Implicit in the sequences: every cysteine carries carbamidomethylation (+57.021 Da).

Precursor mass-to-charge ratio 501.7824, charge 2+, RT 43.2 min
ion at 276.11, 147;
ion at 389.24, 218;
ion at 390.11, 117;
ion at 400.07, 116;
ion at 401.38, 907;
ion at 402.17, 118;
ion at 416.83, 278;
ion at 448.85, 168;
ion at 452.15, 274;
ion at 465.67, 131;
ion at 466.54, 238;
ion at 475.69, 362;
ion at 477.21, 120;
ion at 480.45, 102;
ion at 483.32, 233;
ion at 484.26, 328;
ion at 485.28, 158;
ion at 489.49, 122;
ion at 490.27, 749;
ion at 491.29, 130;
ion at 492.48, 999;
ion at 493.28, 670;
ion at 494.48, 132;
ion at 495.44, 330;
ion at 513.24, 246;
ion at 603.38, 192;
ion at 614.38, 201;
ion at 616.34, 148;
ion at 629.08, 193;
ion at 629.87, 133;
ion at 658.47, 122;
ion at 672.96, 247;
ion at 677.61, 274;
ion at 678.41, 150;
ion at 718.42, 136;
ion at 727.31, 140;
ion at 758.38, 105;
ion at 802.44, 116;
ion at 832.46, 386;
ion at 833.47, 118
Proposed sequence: GLNDITLTR
How sure: high, 99%
Calculated monoisotopic mass: 1001.5506 Da; Mass error: -0.3 ppm; Share of listed intensity explained: 40%; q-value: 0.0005
Peak identities:
y2+: 276.11
y3+: 389.24
y4+: 490.27
y5+: 603.38
y6+: 718.42
y7+: 832.46
y7++: 416.83
b4+: 400.07
b5+: 513.24
b6+: 614.38
b7+: 727.31
precursor-H2O++: 492.48
y4+ isotope: 491.29
y7+ isotope: 833.47

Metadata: The protein sample was treated with trypsin for digestion. Method used for fragmentation: CID. The fragment scans are low resolution (about ±0.5 m/z).